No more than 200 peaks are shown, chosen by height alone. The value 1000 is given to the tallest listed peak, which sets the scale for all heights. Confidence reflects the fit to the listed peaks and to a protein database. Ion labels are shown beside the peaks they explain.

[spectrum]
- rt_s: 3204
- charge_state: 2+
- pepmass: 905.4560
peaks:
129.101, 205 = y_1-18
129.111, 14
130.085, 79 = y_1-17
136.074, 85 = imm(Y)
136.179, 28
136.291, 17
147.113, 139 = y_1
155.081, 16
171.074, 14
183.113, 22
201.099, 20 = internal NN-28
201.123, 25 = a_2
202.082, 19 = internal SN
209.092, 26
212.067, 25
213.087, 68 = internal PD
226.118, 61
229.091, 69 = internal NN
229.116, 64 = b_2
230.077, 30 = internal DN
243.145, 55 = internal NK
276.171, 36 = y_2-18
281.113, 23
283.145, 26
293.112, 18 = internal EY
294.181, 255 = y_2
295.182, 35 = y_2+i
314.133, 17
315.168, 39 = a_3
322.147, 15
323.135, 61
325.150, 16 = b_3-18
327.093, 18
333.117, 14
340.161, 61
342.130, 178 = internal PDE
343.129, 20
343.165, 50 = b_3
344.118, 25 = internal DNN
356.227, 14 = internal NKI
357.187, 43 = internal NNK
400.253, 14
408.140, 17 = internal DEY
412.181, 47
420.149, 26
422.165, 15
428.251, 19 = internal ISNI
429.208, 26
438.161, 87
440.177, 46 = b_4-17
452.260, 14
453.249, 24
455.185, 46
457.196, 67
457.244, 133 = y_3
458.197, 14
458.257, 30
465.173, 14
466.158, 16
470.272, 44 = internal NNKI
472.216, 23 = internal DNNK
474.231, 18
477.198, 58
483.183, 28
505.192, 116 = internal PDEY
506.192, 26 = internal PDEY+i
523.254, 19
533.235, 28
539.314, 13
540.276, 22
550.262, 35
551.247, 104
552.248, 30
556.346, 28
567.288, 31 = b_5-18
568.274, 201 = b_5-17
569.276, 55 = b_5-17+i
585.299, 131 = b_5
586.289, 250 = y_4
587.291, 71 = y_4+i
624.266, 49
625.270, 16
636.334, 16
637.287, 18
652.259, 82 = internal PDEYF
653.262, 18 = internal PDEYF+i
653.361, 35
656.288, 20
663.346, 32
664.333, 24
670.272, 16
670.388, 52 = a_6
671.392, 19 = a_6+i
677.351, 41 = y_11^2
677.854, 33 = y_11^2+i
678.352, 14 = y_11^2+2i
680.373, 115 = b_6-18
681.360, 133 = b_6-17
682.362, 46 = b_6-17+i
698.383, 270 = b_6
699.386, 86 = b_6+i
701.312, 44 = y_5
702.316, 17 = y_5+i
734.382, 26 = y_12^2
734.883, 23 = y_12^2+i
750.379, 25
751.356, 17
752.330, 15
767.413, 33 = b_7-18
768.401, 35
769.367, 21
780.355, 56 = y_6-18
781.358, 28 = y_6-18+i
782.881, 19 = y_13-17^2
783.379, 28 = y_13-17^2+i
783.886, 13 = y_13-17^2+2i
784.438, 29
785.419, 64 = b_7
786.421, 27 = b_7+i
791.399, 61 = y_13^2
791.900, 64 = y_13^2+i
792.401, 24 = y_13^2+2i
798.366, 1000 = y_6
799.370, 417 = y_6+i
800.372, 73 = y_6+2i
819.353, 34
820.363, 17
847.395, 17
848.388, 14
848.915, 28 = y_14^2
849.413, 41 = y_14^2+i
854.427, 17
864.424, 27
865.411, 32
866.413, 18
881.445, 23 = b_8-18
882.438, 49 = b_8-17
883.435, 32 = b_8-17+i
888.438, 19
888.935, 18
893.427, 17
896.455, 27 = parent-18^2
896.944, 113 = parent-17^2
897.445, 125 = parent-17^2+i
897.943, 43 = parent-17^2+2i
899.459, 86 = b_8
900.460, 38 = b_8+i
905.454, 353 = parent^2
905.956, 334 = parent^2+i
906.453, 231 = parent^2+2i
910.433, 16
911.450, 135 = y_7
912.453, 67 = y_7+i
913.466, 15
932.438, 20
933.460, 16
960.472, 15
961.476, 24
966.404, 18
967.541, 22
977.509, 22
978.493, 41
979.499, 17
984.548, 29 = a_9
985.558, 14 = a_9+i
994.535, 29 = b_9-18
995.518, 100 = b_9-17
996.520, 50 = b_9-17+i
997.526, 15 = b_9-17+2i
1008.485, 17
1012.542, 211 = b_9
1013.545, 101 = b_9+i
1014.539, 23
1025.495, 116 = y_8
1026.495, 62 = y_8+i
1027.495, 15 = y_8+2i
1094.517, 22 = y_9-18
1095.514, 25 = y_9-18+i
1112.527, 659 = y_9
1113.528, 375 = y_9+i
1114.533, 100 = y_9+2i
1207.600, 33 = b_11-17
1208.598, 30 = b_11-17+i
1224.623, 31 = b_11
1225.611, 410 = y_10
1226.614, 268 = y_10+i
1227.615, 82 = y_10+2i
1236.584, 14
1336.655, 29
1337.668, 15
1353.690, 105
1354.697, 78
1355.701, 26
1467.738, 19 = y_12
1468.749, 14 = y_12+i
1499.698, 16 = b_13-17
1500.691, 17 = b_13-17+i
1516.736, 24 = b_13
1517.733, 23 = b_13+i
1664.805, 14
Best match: LDNNKISNIPDEYFK, probability 99%
PTMs: none; Elemental formula: C81H124N20O27; Calculated mass: 1808.8945 Da; Intensity explained: 81%; Bond coverage: 14 of 14; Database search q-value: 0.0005; Protein: Lumican (LUM, P51884); Protein positions: 212-226; Species: Homo sapiens; Precursor neutral mass: 1808.897 Da

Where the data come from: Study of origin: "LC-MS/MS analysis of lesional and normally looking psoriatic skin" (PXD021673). Organism of origin: Homo sapiens. Sample conditions: material: healthy skin; clinical group: healthy volunteer. Digest: trypsin. Fragmentation by HCD; spectra measured on Q Exactive.